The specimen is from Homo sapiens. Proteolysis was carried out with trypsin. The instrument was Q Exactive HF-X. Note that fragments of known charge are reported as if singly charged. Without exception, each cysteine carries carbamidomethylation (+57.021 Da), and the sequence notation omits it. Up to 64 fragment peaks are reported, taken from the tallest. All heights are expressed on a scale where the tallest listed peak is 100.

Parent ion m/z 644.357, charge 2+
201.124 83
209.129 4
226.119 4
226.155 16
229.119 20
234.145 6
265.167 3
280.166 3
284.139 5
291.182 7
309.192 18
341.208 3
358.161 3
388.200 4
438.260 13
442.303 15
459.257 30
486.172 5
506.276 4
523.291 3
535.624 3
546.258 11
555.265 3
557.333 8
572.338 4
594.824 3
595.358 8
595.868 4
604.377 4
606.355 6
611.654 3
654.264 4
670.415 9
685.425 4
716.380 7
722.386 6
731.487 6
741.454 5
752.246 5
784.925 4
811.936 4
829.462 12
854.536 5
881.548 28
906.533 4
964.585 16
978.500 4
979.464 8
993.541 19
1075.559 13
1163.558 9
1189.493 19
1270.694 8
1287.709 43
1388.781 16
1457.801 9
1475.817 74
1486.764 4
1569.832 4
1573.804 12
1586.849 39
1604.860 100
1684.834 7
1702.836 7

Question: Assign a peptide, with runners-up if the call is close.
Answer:
#1 KPT[+79.9663]PVLLPQSK (almost certain)

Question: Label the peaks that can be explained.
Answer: 209.129: b2-NH3+, 226.155: b2+, 234.145: y2+, 309.192: b3-H3PO4+, 459.257: y4+, 572.338: y5+, 685.425: y6+, 716.380: b6+, 731.487: b7-H3PO4+, 829.462: b7+, 881.548: y8+, 964.585: y9-H3PO4+, 1287.709: precursor+

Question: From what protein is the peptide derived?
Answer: Translocation protein SEC63 homolog (SEC63, Q9UGP8), residues 535 to 545.

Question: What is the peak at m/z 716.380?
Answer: m/z 716.380 is labelled b6+, which refers to the first 6 residues (KPTPVL), charge 1+.

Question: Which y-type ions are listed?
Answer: y2, y4, y5, y6 and y8.